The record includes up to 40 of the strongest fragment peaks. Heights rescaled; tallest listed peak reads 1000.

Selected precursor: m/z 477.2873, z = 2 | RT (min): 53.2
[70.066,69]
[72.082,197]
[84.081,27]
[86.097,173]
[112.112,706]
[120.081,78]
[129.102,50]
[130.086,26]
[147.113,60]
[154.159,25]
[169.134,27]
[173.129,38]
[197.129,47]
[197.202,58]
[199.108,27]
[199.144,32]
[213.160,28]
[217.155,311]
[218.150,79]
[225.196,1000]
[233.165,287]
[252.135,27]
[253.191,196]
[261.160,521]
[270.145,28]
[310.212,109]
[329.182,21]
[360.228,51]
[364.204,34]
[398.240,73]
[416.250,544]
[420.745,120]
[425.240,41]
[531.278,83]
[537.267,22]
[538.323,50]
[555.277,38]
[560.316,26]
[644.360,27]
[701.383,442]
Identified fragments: 225.20: a2, 112.11: a1, 416.25: y4, 701.38: y7, 253.19: b2, 86.10: imm(L/I), 310.21: b3, 531.28: y5, 218.15: y2, 398.24: y4-H2O, 70.07: imm(P), 147.11: y1, 538.32: b5, 129.10: y1-H2O, 270.15: internal-PTA, 84.08: imm(K-NH3), 644.36: y6, 252.14: internal-PTA-H2O, 199.11: internal-PT, 130.09: y1-NH3
Proposed sequence: (+26)-LLGIDPTAK
Assignment confidence: likely
Observed mass: 952.560 Da

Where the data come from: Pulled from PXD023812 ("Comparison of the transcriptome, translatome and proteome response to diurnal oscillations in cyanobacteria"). In terms of species, the sample is from Synechocystis sp. PCC 6803 substr. GT-I. Experimental condition: strain: PCC 6803 substrain GT-I; material: cells; medium: BG-11; setting: turbidostat photobioreactor, artificial day-night light regime, 7% CO2. Enzyme: trypsin. Mass spectrometer Q Exactive HF, fragmentation HCD.